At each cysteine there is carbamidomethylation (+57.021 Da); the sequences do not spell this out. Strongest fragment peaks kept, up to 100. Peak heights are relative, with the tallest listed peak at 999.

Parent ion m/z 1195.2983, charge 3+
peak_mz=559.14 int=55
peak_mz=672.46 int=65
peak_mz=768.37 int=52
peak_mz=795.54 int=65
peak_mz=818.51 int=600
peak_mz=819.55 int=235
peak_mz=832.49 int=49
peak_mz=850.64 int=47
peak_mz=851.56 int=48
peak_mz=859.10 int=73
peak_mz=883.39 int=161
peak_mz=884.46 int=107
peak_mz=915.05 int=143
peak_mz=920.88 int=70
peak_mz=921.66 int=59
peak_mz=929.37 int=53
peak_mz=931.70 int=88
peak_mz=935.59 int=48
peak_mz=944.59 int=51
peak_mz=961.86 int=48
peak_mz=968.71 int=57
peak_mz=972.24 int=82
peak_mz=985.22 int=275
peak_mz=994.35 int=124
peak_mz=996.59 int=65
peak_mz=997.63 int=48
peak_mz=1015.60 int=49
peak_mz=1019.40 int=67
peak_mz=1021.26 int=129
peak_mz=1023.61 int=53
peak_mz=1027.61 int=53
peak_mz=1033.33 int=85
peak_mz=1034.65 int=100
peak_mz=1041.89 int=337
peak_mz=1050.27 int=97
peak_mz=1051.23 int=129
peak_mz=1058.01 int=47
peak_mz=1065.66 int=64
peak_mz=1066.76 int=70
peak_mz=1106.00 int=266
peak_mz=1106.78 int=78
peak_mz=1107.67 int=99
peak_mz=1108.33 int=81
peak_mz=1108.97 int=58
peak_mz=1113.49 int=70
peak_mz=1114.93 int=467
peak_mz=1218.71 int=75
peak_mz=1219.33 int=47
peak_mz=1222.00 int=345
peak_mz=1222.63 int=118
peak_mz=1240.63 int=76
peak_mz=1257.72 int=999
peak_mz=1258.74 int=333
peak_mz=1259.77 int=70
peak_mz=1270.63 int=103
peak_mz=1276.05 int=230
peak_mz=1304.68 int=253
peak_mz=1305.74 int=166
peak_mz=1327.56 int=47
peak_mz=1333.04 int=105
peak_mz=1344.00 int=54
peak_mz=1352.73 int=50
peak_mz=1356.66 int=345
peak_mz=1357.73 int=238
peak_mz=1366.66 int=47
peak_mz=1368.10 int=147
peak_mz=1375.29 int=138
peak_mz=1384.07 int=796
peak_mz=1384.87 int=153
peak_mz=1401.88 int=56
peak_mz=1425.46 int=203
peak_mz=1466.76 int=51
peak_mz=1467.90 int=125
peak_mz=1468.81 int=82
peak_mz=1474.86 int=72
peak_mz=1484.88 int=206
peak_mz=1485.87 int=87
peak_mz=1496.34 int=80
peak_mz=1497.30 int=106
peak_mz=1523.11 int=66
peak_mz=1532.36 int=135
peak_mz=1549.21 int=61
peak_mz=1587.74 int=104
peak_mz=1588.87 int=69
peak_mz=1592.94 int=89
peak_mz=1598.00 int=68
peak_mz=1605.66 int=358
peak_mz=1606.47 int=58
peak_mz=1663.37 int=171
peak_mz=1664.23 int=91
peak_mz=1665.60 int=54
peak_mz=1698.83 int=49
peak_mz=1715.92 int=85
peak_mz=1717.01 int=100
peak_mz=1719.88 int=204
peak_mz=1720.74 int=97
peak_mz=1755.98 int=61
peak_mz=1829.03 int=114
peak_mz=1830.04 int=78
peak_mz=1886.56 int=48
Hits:
- LDIM[Oxidation]FVDALNRPWQLGTLQVDPNLPQAFDLK (50%)
- LDIM[Oxidation]FVDALNRPWQLGTLQVDPNLPEAFNLK (45%)
More than one sequence is compatible with the scan.
Explained peaks, assuming the first: y7+ 818.51 | y8+ 931.70 | y11+ 1257.72 | y12+ 1356.66 | y13+ 1484.88 | y14+ 1598.00 | y16+ 1755.98 | y21++ 1218.71 | y22++ 1276.05 | y24++ 1368.10 | y25++ 1425.46 | y26++ 1474.86 | b9+ 1034.65 | b11+ 1304.68 | b12+ 1401.88 | b13+ 1587.74 | b14+ 1715.92 | b15+ 1829.03 | b15++ 915.05 | b17++ 994.35 | b19++ 1114.93 | b21++ 1222.00 | b22++ 1270.63 | b24++ 1384.07 | b26++ 1496.34 | b28++ 1605.66 | y9-H2O+ 1027.61 | y11-NH3+ 1240.63 | y13-NH3+ 1467.90 | b7-H2O+ 832.49 | b17-H2O++ 985.22 | b18-H2O++ 1041.89 | y7+ 13C 819.55 | y11+ 13C 1258.74 | b11+ 13C 1305.74 | y12+ 13C 1357.73 | y13-NH3+ 13C 1468.81 | y13+ 13C 1485.87 | b13+ 13C 1588.87 | b14+ 13C 1717.01 | b15+ 13C 1830.04

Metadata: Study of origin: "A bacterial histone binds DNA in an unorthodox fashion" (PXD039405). Conditions of this sample: organism: Bdellovibrio bacteriovorus; material: cells; extract: sucrose gradient top fraction (soluble cytosolic proteins); method: LTQ Orbitrap Velos, CID, 120 min stepped gradient. Proteolysis: trypsin. The technique used to fragment the peptides was CID. Low-resolution MS/MS; allow 0.5 m/z on fragment masses.